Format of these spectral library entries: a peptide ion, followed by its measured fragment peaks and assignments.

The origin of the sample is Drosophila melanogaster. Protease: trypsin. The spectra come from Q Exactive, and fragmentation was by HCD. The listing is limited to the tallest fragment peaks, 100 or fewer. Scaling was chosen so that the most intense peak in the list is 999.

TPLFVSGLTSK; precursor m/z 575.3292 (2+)
101.072 186
102.056 127
105.066 141
107.631 79
110.072 601
110.897 71
115.087 101
120.081 479 immonium F
122.455 85
127.087 100
128.107 110
129.066 90
129.102 798 y1-H2O
130.087 235 y1-NH3
136.076 214
147.113 431 y1
153.102 92
155.081 350
171.077 158
171.113 724 a2
173.128 999
181.096 86 b2-H2O
183.113 122
183.149 662
199.109 622 b2
199.180 93
201.124 263
209.103 86
211.144 495
215.141 106
216.135 93 y2-H2O
219.150 119
221.092 81
226.119 285 int(VSG-H2O)
228.098 235
233.165 197
234.145 396 y2
244.131 86 int(VSG)
248.071 143
250.154 103
258.144 143 int(SGL)
259.091 89
260.198 142
261.159 151
266.158 82
284.168 111
294.181 136 b3-H2O
303.779 145
312.191 375 b3
317.182 113 y3-H2O
319.107 207
329.219 121
334.175 122 int(FVS)
335.191 521 y3
341.182 237
358.213 251 int(PLF)
359.190 97 int(SGLT)
367.175 128
375.177 99
379.161 87
389.196 245
390.145 117
391.198 105 int(FVSG)
395.168 205
407.205 94
417.193 149
437.229 135
448.282 110 y4
453.210 90
455.245 81
459.262 116 b4
461.176 77
463.188 99
465.231 85
466.235 107
481.205 178
494.237 164
505.298 332 y5
526.474 78
592.330 715 y6
593.341 180
691.400 380 y7
738.303 185
807.418 122
838.467 472 y8
951.538 124
Match probability: 99%

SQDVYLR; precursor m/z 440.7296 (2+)
101.071 36 immonium Q
102.055 28
102.092 228
105.066 675
112.087 43 immonium R-NH3
115.087 34
116.071 62
119.049 53
120.081 278
126.055 45
128.107 25
129.066 31
129.102 140
130.086 56
130.096 26
133.032 22
136.076 999 immonium Y
138.092 21
141.102 32
143.118 26
147.113 120
150.058 31
155.081 29
156.101 20
156.113 64
158.092 151 y1-NH3
159.076 67
164.034 105
169.097 27
171.076 26
171.113 59
173.128 41
175.119 599 y1
181.061 193
182.044 28
183.113 39
184.170 43
185.164 47
186.091 35
186.123 100
187.071 58
187.107 110 int(DV-CO)
187.144 44
198.087 37 b2-H2O
199.071 77 b2-NH3
200.139 42
201.123 195
214.118 93
215.101 93 int(DV)
216.098 226 b2
226.083 28
227.065 25
228.135 34
228.171 24
228.805 24
231.112 175
235.144 148 int(VY-CO)
239.066 20
244.093 35 int(QD)
246.181 65
249.130 24
249.159 147 int(YL-CO)
256.147 22
258.145 20
261.090 32
261.156 58
263.138 71 int(VY)
267.061 63
271.175 199 y2-NH3
274.186 22
277.154 71 int(YL)
280.126 20
284.195 35
287.173 24
288.202 134 y2
296.087 21
298.140 21
314.097 63 b3-NH3
322.188 27
331.124 75 b3
333.147 23
343.197 35
360.223 81
377.182 41
378.166 100 int(DVY)
388.210 29 y6-H2O(2+)
407.206 34
408.696 21
434.239 113 y3-NH3
451.266 310 y3
459.291 77
482.233 57
489.201 23
518.237 22
550.334 411 y4
595.321 53
606.304 48
648.341 23
665.361 471 y5
776.393 153 y6-NH3
Match probability: 98%

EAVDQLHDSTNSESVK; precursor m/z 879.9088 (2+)
101.071 183 immonium Q
102.055 209 a1
110.072 462 immonium H
110.902 134
117.844 127
129.102 737 y1-H2O
130.086 667 y1-NH3
133.061 160
147.112 874 y1
155.081 204
159.112 144
173.093 546 a2
183.077 285 b2-H2O
199.073 116 int(SE-H2O)
201.087 999 b2
215.102 301 int(VD)
217.081 121 int(SE)
220.155 124
226.591 430
227.065 131
234.145 145
244.093 605 int(DQ)
246.180 265 y2
253.092 303 int(HD)
254.149 222
282.144 338 b3-H2O
286.103 197
300.155 253 b3
303.765 335
333.214 634 y3
343.160 208 int(VDQ)
397.173 296 b4-H2O
400.144 164
414.199 140 int(AVDQ)
444.172 174
543.241 169 b5
552.257 176 y10(2+)
596.144 132
608.799 135 y11(2+)
663.326 175 y6
775.377 139 b7-H2O
851.406 511 y8
858.325 204
966.438 550 y9
995.436 156 b9
1103.490 867 y10
1216.562 334 y11
1701.933 138
Match probability: 99%